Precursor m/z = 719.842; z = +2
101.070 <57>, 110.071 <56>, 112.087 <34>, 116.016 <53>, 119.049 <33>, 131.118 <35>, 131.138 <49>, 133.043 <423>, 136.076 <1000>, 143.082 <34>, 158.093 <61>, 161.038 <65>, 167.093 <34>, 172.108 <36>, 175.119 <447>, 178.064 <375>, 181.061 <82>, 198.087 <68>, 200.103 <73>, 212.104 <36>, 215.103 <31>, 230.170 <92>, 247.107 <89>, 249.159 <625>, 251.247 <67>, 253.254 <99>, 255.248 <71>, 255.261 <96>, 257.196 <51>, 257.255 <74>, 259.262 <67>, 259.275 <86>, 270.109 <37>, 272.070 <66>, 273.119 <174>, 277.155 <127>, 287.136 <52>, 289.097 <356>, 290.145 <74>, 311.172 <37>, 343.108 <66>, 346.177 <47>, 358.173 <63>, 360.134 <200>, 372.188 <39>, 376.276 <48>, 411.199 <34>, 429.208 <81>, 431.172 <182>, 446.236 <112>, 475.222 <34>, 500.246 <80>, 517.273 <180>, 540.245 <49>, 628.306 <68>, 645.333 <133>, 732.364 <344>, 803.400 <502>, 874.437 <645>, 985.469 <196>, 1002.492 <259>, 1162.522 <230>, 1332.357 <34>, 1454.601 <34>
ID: YIC(cam)QAASQAGVDR (0.99)
PTMs: carbamidomethylation on C3 | Molecular formula: C59H95N19O21S | Explained intensity: 76% | Cleavages seen: 10 of 12 | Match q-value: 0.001 | Protein match: Heparan sulfate proteoglycan 2 (Perlecan) (MGAL_10B066868, A0A8B6E7A6) | Location: 774-786 | Protein's organism: Mytilus galloprovincialis
Peaks accounted for: 136.08 (imm Y), 874.44 (y9), 249.16 (a2), 803.40 (y8), 175.12 (y1), 133.04 (imm C(cam)), 289.10 (int(C(cam)Q)), 732.36 (y7), 1002.49 (y10), 1162.52 (y11), 360.13 (int(C(cam)QA)), 985.47 (y10-NH3), 431.17 (int(C(cam)QAA)), 517.27 (y5), 273.12 (y2-NH3), 645.33 (y6), 277.16 (b2), 446.24 (y4), 429.21 (y4-NH3), 500.25 (y5-NH3), 290.15 (y2), 200.10 (int(QA)), 628.31 (y6-NH3), 358.17 (y7-NH3²⁺), 158.09 (y1-NH3), 101.07 (imm Q), 287.14 (int(ASQ)), 372.19 (y3-NH3), 172.11 (int(QA-CO)), 143.08 (int(AA)), 112.09 (imm R-NH3), 215.10 (int(VD))

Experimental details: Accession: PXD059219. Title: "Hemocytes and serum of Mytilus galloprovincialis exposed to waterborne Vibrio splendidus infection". This sample is of Mytilus galloprovincialis origin. Proteins were cut into peptides with trypsin. Tandem mass spectra were obtained on LTQ Orbitrap Elite.